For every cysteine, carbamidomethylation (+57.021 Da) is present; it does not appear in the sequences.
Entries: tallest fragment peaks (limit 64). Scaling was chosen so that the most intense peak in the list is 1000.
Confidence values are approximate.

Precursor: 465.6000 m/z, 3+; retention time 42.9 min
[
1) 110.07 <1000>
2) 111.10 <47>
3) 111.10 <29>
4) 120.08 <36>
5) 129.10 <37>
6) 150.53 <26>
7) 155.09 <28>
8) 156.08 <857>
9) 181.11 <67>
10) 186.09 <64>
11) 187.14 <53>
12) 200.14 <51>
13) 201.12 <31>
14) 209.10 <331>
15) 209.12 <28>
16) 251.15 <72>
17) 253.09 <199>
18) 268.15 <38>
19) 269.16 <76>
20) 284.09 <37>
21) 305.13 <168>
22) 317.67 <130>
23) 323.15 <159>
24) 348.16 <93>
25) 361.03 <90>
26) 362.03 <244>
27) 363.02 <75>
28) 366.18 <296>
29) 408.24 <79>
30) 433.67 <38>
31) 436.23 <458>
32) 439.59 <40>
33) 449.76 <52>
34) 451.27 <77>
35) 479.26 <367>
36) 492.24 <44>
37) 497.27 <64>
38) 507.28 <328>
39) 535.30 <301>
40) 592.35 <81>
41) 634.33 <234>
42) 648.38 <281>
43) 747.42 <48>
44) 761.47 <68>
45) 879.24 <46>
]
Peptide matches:
  HANIVLLHDIIH (almost certain)
Mods: none
Chemical formula: C64H103N19O16
Monoisotopic mass: 1393.7830 Da
Precursor error: -3.5 ppm
Intensity explained: 82%
Precursor neutral mass: 1393.778 Da
Fragment annotation: 156.08: y1 +H; 269.16: y2 +I; 497.27: y4 +DI; 634.33: y5 +H; 317.67: y5^2+; 747.42: y6 +L; 209.10: b2 +HA; 323.15: b3 +N; 436.23: b4 +I; 535.30: b5 +V; 268.15: b5^2+; 648.38: b6 +L; 761.47: b7 +L; 449.76: b8^2+ +H; 507.28: b9^2+ +D; 251.15: y2-H2O; 479.26: y4-H2O; 305.13: b3-H2O; 181.11: a2; 408.24: a4; 186.09: internal-AN; 253.09: internal-HD; 366.18: internal-LHD; 110.07: immonium H

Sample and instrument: The specimen is from Homo sapiens. Peptides were fragmented with HCD.